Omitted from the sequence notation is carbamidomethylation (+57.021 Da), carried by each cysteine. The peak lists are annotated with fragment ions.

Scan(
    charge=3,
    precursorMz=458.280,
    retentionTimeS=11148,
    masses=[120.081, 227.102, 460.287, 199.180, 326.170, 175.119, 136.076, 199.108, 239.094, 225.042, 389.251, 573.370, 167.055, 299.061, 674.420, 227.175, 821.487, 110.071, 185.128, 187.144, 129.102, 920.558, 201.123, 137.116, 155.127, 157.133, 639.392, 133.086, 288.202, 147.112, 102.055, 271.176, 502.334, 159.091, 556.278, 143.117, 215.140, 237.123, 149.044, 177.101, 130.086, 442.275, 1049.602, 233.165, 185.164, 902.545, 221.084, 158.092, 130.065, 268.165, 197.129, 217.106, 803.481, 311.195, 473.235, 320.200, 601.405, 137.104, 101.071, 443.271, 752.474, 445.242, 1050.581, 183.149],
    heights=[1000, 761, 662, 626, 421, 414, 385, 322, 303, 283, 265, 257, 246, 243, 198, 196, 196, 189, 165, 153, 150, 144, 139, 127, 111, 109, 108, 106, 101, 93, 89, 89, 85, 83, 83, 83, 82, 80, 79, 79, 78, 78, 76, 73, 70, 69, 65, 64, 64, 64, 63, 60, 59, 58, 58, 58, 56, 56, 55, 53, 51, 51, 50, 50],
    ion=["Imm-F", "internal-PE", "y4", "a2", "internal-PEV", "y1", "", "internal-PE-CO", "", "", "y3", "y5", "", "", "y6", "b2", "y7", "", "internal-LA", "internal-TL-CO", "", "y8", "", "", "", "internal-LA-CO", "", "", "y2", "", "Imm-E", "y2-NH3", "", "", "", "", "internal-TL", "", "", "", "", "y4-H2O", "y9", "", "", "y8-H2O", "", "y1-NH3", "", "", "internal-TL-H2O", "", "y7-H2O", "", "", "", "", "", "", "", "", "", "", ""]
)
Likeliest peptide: LLPEVFTLATLR - firm
Modifications: none
Calculated mass: 1371.8126 Da
Matched intensity: 62%
Cleavages seen: 10 of 11
Neutral mass: 1371.818 Da
Order not shown by the fragments: none

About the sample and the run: Organism: Homo sapiens. Experimental condition: material: breast tumour tissue (FFPE) spiked with super-SILAC mix. Peptides were fragmented with HCD.